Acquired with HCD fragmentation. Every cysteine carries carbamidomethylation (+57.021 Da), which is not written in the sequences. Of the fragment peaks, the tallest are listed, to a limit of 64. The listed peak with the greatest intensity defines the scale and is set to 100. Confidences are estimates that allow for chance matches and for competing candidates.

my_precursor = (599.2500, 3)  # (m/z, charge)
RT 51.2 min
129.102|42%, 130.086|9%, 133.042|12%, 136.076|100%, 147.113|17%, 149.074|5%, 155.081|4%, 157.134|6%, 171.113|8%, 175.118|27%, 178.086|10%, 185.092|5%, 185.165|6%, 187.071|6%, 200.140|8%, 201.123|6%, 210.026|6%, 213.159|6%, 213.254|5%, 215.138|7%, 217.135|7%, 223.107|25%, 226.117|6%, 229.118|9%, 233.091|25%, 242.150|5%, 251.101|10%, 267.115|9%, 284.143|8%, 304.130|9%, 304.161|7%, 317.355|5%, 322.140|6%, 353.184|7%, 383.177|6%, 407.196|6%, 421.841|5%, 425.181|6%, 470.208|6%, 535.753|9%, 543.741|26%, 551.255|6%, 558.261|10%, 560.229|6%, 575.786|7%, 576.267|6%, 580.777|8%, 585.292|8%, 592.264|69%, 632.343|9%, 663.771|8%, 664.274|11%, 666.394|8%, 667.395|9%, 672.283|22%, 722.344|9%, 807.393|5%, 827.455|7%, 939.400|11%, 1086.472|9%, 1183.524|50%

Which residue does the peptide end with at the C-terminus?
Arginine, symbol R.

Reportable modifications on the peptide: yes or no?
The answer is no.

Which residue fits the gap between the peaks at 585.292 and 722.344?
The distance between the peaks is 137.052, which fits the residue mass of histidine (H), 137.059.

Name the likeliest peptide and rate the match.
1. YSAMCPFGCHCHLR: confident

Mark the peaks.
136.076 immonium Y | 592.264 y9^2 | 1183.524 y9 | 175.118 y1 | 543.741 y8^2 | 223.107 a2 | 233.091 b2-H2O | 672.283 y10^2 | 133.042 immonium C(cam) | 664.274 y10-NH3^2 M+1 | 939.400 y7 | 251.101 b2 | 722.344 y5 | 1086.472 y8 | 304.130 b3-H2O | 663.771 y10-NH3^2 | 585.292 y4 | 470.208 y7^2 | 322.140 b3